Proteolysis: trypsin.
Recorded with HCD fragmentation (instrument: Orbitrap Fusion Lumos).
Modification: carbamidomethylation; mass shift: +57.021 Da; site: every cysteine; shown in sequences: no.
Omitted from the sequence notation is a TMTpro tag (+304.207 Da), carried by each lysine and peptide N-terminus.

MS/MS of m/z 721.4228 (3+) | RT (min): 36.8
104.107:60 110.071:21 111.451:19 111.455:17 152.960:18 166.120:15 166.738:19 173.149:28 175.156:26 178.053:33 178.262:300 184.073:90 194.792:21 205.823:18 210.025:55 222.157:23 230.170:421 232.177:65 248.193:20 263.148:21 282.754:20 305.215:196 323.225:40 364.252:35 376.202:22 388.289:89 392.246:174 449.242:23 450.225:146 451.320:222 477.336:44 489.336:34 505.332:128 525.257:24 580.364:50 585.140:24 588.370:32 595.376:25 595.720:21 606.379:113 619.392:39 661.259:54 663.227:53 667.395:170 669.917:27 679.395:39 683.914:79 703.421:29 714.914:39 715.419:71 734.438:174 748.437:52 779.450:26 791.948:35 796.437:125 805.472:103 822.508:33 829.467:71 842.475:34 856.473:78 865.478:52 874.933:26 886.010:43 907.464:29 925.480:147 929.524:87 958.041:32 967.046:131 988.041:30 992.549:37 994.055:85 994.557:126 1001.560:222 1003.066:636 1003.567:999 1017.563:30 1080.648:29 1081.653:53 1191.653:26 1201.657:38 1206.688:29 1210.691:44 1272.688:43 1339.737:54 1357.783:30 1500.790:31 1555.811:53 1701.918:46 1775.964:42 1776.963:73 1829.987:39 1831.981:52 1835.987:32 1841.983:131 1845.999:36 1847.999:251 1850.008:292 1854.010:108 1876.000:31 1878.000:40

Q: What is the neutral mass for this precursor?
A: 2161.247 Da, i.e. (m/z − 1.00728) × 3.

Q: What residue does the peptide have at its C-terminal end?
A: Residue: lysine (K).

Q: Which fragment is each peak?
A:
y1: 451.320
y2: 580.364
y3: 667.395
y4: 796.437
y5: 925.480
y6: 1357.783
y6^2: 679.395
y7^2: 714.914
y9^2: 829.467
y10^2: 886.010
b1: 392.246
b2: 505.332
b3: 606.379
b4: 734.438
b5: 805.472
b6^2: 619.392
b7^2: 683.914
b8^2: 748.437
b9^2: 791.948
b10^2: 856.473
y5-18: 907.464
b3-18: 588.370
a1: 364.252
a2: 477.336
parent-18^3: 715.419
tag ion: 305.215

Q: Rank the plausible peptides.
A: SLTQAKEESEK, high

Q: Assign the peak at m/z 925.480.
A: The peak at m/z 925.480 comes from y5, that is, the last 5 residues (EESEK), charge 1+.

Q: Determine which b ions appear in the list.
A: b1, b2, b3, b4, b5, b6, b7, b8, b9 and b10.

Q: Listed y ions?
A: y1, y2, y3, y4, y5, y6, y7, y9 and y10.